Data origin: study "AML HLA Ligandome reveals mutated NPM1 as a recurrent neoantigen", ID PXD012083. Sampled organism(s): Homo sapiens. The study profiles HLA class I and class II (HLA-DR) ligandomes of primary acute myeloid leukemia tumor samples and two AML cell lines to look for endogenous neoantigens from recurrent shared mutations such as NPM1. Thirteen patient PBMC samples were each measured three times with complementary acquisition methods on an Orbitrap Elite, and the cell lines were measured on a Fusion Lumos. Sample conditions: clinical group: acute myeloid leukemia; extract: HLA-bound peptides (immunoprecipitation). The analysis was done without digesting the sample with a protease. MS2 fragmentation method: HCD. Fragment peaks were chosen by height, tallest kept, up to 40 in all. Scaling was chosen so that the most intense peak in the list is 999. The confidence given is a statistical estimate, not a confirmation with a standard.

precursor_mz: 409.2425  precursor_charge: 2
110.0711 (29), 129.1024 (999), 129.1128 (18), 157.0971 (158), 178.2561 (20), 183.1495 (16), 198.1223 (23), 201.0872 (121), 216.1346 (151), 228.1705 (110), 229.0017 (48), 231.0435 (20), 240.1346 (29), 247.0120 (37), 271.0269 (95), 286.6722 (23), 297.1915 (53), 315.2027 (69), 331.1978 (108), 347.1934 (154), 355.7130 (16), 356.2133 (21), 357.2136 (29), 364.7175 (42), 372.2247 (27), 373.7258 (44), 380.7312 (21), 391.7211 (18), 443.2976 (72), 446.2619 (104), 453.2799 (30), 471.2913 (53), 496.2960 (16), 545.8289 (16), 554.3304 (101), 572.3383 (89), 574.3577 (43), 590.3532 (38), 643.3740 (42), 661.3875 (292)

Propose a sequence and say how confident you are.
GVSKVKEA (high)

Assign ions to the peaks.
[(129.10, "a2"), (661.39, "y6"), (157.10, "b2"), (347.19, "y3"), (216.13, "a3"), (201.09, "y2-H2O"), (228.17, "internal-KV"), (331.20, "y6(2+)"), (446.26, "y4"), (443.30, "a5"), (315.20, "internal-VSK"), (471.29, "b5"), (297.19, "internal-VSK-H2O"), (574.36, "y5"), (364.72, "b7(2+)"), (643.37, "y6-H2O"), (453.28, "b5-H2O"), (357.21, "internal-VKE"), (372.22, "b4"), (380.73, "y7(2+)"), (355.71, "b7-H2O(2+)")]

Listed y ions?
y3, y4, y5, y6 and y7.

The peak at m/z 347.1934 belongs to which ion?
m/z 347.1934 is due to y3, that is, the last 3 residues (KEA), charge 1+.